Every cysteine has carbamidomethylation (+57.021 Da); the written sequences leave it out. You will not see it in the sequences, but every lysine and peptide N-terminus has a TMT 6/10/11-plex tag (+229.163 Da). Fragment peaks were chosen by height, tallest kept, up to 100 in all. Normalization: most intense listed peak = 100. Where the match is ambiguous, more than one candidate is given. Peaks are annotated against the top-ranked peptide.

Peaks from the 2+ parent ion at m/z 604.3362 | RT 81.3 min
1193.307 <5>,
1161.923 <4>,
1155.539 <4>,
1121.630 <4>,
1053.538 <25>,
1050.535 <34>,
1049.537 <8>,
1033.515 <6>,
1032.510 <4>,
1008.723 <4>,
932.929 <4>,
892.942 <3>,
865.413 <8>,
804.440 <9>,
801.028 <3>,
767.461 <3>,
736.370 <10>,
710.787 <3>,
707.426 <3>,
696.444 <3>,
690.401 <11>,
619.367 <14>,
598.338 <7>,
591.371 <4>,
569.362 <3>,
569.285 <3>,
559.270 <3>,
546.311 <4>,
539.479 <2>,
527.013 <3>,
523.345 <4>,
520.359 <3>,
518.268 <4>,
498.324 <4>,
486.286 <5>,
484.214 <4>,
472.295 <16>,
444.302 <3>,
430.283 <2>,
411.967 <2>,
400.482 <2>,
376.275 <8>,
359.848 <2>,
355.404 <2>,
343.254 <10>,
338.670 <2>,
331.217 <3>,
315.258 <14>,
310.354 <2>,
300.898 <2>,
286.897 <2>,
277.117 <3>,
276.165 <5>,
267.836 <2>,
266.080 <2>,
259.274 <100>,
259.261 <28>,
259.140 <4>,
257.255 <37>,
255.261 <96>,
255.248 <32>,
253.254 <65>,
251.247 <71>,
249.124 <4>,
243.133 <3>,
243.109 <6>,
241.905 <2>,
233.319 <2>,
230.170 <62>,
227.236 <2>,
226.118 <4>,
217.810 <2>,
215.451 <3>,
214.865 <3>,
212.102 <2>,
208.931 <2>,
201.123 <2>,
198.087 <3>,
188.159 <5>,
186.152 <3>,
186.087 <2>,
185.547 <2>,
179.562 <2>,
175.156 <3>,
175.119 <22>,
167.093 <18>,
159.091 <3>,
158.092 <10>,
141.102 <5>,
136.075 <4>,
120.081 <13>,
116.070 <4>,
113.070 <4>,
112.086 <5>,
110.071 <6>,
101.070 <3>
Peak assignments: 175.12 y1 +R, 276.17 y2 +T, 518.27 y4 +NQ, 736.37 y6 +FA, 865.41 y7 +E, 343.25 b1 +I, 472.30 b2 +E, 619.37 b3 +F, 690.40 b4 +A, 804.44 b5 +N, 158.09 y1-17, 259.14 y2-17, 315.26 a1, 444.30 a2, 591.37 a3, 101.07 Q immonium, 112.09 R-17 immonium, 120.08 F immonium, 230.17 intact tag
Top candidate: IEFANQTR
Probability correct: 99%
PTMs: only the fixed ones | Molecular formula: C50[13C]4H87N14[15N]O16 | Calculated mass: 1206.6560 Da | Explained intensity: 24%

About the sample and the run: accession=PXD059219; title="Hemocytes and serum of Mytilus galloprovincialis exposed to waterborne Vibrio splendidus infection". The sample analysed here came from Mytilus galloprovincialis. Digest: trypsin. The instrument in this experiment was LTQ Orbitrap Elite.